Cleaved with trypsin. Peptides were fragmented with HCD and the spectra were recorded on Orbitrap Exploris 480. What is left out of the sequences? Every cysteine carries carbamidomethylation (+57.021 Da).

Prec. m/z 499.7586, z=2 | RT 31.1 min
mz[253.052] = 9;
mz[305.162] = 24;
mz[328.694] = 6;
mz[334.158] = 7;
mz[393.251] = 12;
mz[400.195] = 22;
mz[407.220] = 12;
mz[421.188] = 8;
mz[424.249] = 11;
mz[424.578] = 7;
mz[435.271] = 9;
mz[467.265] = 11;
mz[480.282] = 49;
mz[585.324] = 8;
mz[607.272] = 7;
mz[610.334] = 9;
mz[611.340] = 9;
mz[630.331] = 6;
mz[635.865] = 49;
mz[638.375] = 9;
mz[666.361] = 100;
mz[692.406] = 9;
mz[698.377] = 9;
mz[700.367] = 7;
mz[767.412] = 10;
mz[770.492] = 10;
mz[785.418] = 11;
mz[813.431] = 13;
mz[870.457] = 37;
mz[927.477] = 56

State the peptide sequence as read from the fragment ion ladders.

Precursor m/z 499.7586, charge 2+, neutral mass 997.503 Da.

Stepping through the y ions from the C-terminus, beginning from water plus a proton (19.018):
y ion 393.251: +374.233 = a gap, left open
y ion 480.282: +87.031 = S
y ion 666.361: +186.079 = W
y ion 813.431: +147.070 = F
y ion 870.457: +57.026 = G
y ion 927.477: +57.020 = G
MH+ minus the last y ion: 71.03 = A

What the steps support is AGGFWS(374.233 Da); they leave the rest open.

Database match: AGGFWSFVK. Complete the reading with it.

Gap 374.233 -> FVK (374.232)
Peptide mass: 997.502 Da (calculated).

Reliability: confident
Peak identities: 666.361 = y5, 927.477 = y8, 480.282 = y4, 870.457 = y7, 813.431 = y6, 407.220 = y6^2, 393.251 = y3, 421.188 = internal FWS, 334.158 = internal FW